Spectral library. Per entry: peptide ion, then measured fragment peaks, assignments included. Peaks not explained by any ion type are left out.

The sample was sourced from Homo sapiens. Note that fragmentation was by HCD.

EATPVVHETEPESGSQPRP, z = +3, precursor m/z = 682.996
[101.072, 293][Imm-Q] [102.056, 384][a1] [110.072, 190][Imm-H] [171.113, 176][internal TP-CO]
[173.092, 442][a2] [199.108, 328][internal TP] [201.088, 376][b2] [216.099, 176][internal SQ]
[227.103, 379][internal EP] [284.124, 184][b3-H2O] [369.223, 314][y3] [477.737, 457][y9²⁺]
[641.340, 427][y6] [728.369, 1000][y7] [775.372, 181][y14²⁺] [857.413, 312][y8]
[873.430, 328][y16²⁺] [954.466, 774][y9] [1075.505, 319][b10-H2O] [1184.549, 179][y11]
Confidence in the match: 99%

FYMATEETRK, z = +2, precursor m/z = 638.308
[120.081, 509][Imm-F] [129.102, 352][y1-H2O] [130.086, 79][y1-NH3] [136.076, 476][Imm-Y]
[147.113, 65][y1] [283.144, 1000][a2] [311.140, 649][b2] [404.259, 55][y3]
[442.178, 168][b3] [483.243, 238][y8²⁺] [533.306, 77][y4] [564.773, 184][y9²⁺]
[662.346, 178][y5] [763.394, 482][y6] [834.432, 742][y7] [947.459, 63][y8-H2O]
[965.472, 881][y8] [1128.531, 148][y9]
Confidence in the match: 99%

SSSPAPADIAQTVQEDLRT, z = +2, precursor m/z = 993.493
[141.103, 184][internal PA-CO] [169.098, 257][internal PA] [185.093, 130][internal SP] [238.119, 155][internal SPA-H2O]
[244.093, 162][b3-H2O] [256.130, 233][internal SPA] [276.167, 135][y2] [284.125, 450][internal PAD]
[389.252, 532][y3] [397.210, 224][internal PADI] [430.193, 215][b5] [452.215, 195][internal PAPAD]
[468.248, 164][internal PADIA] [504.278, 183][y4] [633.320, 219][y5] [761.378, 471][y6]
[769.891, 111][y14-H2O²⁺] [770.388, 117][y14-NH3²⁺] [778.899, 938][y14²⁺] [814.418, 123][y15²⁺]
[860.447, 262][y7] [862.946, 542][y16²⁺] [906.467, 201][y17²⁺] [961.498, 468][y8]
[1089.556, 496][y9] [1160.593, 880][y10] [1273.685, 331][y11] [1388.708, 287][y12]
[1459.728, 129][y13] [1556.791, 1000][y14]
Confidence in the match: 99%